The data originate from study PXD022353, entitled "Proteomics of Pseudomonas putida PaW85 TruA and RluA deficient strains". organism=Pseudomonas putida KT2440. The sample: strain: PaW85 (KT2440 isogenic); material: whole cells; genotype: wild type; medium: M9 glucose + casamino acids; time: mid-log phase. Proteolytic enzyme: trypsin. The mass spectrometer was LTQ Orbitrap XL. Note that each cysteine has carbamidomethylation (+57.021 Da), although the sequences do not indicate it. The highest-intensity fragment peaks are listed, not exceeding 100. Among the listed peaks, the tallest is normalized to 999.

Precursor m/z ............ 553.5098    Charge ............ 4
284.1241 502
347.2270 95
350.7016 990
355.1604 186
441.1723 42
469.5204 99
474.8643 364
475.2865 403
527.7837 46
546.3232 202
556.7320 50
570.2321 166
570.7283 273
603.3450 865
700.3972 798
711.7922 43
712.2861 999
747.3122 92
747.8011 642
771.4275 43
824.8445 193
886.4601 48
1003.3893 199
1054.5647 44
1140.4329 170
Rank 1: QNTDEHSAHHPADAPGAGATVK
Reliability: high
Lower-ranked matches: n/a
Monoisotopic mass: 2210.0101 Da
Precursor error: +0.0 ppm
Share of listed intensity explained: 93%
Bonds covered: 8 of 21
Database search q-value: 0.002
Residues whose order the peaks leave open: Q1-H10, P11-A12, G18-A19, T20-K22
Peak labels: 284.1241: int PAD; 347.2270: y3; 350.7016: y8^2+; 355.1604: int PADA; 441.1723: b4-18; 475.2865: y5; 527.7837: y12^2+; 546.3232: y6; 570.2321: b10-18^2+; 570.7283: b10-17^2+; 603.3450: y7; 700.3972: y8; 711.7922: b13-18^2+; 712.2861: b13-17^2+; 747.3122: b14-18^2+; 747.8011: b14-17^2+; 771.4275: y9; 824.8445: b16-17^2+; 886.4601: y10; 1003.3893: b9-17; 1140.4329: b10-17